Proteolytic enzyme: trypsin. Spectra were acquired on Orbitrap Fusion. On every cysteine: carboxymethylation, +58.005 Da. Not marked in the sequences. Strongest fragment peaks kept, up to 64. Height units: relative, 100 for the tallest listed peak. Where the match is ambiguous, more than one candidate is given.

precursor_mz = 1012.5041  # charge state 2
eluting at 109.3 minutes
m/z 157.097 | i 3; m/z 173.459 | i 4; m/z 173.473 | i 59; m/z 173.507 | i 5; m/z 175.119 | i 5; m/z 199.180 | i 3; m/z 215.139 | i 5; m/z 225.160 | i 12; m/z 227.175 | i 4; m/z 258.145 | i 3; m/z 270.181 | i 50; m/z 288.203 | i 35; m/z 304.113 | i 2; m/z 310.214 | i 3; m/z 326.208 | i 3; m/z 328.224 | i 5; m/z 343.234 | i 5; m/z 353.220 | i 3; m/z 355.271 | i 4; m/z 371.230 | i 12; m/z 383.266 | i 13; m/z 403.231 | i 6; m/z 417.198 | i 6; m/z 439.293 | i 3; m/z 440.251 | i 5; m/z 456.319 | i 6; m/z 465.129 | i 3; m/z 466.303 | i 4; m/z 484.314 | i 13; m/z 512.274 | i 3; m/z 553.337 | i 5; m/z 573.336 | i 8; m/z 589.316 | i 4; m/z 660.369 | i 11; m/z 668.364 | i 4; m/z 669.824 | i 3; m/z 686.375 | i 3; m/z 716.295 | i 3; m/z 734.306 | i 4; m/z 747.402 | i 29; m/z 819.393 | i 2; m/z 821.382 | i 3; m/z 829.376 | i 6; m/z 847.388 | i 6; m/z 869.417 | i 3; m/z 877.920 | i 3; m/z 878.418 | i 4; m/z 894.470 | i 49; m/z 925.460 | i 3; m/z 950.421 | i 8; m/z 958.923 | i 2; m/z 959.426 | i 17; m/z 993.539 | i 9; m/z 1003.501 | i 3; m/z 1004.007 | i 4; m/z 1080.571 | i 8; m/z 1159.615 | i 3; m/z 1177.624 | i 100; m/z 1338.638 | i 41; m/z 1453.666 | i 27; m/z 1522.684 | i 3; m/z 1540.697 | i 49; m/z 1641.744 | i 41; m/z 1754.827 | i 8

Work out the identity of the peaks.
{"175.119": "y1 +R", "288.203": "y2 +L", "403.231": "y3 +D", "573.336": "y5 +GL", "660.369": "y6 +S", "747.402": "y7 +S", "894.470": "y8 +F", "993.539": "y9 +V", "1080.571": "y10 +S", "1177.624": "y11 +P", "589.316": "y11++", "1338.638": "y12 +C", "669.824": "y12++", "1453.666": "y13 +D", "1540.697": "y14 +S", "1641.744": "y15 +T", "821.382": "y15++", "1754.827": "y16 +L", "877.920": "y16++", "157.097": "b2 +GV", "270.181": "b3 +I", "383.266": "b4 +L", "484.314": "b5 +T", "686.375": "b7 +SD", "847.388": "b8 +C", "1159.615": "y11-H2O", "1522.684": "y14-H2O", "925.460": "y17-H2O++", "466.303": "b5-H2O", "553.337": "b6-H2O", "668.364": "b7-H2O", "829.376": "b8-H2O", "355.271": "a4", "456.319": "a5", "819.393": "a8", "1003.501": "precursor-H2O++", "199.180": "int. IL-CO", "215.139": "int. LT", "227.175": "int. IL", "258.145": "int. SGL", "304.113": "int. TSD", "310.214": "int. ILT-H2O", "328.224": "int. ILT", "417.198": "int. LTSD", "465.129": "int. TSDC", "878.418": "y16++ isotope", "1004.007": "precursor-H2O++ isotope"}

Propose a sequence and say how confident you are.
{"GVILTSDCPSVFSSGLDLR": 0.99}

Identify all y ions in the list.
y1, y2, y3, y5, y6, y7, y8, y9, y10, y11, y12, y13, y14, y15 and y16.

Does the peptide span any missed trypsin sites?
No missed cleavages.

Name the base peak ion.
At m/z 1177.624: y11, corresponding to the last 11 residues (PSVFSSGLDLR), charge 1+.

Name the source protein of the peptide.
Enoyl-CoA delta isomerase 1, mitochondrial (ECI1, A0A8D0QJI7), residues 105 to 123; the same sequence is also encoded elsewhere (other genes: 4).